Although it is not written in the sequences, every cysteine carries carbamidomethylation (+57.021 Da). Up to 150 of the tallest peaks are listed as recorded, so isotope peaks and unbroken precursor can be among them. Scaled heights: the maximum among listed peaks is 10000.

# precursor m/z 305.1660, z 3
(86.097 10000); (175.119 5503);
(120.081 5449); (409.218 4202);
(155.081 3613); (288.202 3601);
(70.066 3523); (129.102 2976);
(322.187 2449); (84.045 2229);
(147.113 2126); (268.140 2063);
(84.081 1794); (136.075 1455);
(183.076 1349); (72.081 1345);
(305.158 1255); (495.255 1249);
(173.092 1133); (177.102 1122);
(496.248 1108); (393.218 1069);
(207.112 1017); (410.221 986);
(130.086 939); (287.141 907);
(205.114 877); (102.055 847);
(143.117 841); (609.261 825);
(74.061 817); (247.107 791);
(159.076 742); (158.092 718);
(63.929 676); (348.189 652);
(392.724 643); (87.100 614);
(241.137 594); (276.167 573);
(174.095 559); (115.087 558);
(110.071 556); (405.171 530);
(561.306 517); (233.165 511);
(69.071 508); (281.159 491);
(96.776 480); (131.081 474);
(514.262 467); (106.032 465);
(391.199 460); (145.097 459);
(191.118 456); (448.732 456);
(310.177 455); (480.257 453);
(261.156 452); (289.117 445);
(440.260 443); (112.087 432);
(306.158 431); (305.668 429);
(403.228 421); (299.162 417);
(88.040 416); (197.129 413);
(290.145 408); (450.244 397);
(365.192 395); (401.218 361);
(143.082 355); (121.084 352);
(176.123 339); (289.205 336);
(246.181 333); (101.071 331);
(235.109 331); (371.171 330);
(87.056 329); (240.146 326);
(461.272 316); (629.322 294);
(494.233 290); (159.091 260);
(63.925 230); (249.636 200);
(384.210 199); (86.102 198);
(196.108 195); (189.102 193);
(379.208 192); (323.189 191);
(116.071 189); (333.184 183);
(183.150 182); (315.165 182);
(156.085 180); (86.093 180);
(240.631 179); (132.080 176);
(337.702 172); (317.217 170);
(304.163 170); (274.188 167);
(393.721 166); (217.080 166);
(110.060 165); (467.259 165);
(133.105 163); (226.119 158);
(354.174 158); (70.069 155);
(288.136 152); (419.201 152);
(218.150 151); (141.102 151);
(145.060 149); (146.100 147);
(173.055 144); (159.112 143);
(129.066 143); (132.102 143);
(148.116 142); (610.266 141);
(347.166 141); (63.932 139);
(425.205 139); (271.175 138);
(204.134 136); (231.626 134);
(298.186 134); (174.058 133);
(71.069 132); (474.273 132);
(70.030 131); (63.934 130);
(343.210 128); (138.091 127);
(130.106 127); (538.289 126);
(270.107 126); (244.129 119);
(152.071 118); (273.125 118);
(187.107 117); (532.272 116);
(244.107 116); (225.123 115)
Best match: QRPEDIR [98%]
Elemental formula: C37H64N14O13; Precursor error: -1.7 ppm; Cleavages seen: 6 of 6; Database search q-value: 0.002; Order not fixed by the main ion series: none
Fragment matches: 86.097 imm(L/I), 175.119 y1, 288.202 y2, 70.066 imm(P), 84.045 imm(E-H2O), 268.140 b2-NH3, 393.218 y6(2+), 102.055 imm(E), 609.261 b5-NH3, 158.092 y1-NH3, 87.100 imm(L/I) isotope, 514.262 y4-H2O, 112.087 imm(R-NH3), 403.228 y3, 299.162 p-H2O(3+), 88.040 imm(D), 365.192 b3-NH3, 176.123 y1 isotope, 289.205 y2 isotope, 101.071 a1, 629.322 y5, 494.233 b4-NH3, 384.210 y6-H2O(2+), 315.165 y5(2+), 393.721 y6(2+) isotope, 610.266 b5-NH3 isotope, 271.175 y2-NH3, 71.069 imm(P) isotope, 532.272 y4

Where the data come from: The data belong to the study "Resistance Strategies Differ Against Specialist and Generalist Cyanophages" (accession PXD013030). Experimental condition: organism: Synechococcus; treatment: cyanophage infection. Cleaved with trypsin. Peptides were fragmented with HCD and the spectra were recorded on Q Exactive.